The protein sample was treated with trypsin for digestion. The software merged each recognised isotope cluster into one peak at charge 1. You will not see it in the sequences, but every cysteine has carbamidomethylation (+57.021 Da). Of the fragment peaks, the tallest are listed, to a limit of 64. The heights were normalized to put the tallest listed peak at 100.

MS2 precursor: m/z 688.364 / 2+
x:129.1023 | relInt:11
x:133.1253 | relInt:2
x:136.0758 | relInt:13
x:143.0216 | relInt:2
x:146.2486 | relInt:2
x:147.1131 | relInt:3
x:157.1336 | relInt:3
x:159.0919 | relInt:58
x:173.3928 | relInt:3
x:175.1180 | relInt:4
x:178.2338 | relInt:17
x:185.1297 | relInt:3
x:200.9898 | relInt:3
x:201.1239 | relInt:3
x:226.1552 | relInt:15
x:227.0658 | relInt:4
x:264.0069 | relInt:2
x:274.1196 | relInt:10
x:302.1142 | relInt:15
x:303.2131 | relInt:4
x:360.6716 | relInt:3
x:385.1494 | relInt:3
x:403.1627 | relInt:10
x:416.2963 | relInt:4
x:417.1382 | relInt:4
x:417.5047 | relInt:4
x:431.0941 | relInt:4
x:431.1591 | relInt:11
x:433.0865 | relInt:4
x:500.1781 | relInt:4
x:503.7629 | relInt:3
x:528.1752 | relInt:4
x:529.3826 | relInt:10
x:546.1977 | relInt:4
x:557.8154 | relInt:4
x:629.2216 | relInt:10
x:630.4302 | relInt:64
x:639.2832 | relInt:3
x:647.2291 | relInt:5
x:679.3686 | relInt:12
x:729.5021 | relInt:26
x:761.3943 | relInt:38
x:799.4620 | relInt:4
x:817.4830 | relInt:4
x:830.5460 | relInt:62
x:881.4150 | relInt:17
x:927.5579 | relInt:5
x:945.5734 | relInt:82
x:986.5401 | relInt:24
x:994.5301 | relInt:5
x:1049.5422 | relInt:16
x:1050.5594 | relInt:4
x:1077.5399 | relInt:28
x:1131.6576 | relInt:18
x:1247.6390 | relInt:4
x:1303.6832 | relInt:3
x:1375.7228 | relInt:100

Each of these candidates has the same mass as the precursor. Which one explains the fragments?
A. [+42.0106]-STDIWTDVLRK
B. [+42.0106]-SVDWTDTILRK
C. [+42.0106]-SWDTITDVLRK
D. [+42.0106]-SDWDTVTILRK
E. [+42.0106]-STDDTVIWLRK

D
Matches among the b and y ions: 3 for A, 5 for B, 5 for C, 11 for D and 3 for E.

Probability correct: 99%
Fragment annotation: y1-H2O at 129.1023, y1 at 147.1131, W immonium at 159.0919, internal-TV at 201.1239, b2-H2O at 227.0658, internal-DW-CO at 274.1196, internal-DW at 302.1142, y2 at 303.2131, a3 at 403.1627, y3 at 416.2963, internal-DWD at 417.1382, b3 at 431.1591, b4-H2O at 528.1752, y4 at 529.3826, y9-NH3 2+ at 557.8154, b5-H2O at 629.2216, y5 at 630.4302, b5 at 647.2291, precursor-H2O 2+ at 679.3686, y6 at 729.5021, y7 at 830.5460, y8-H2O at 927.5579, y8 at 945.5734, y9 at 1131.6576, precursor at 1375.7228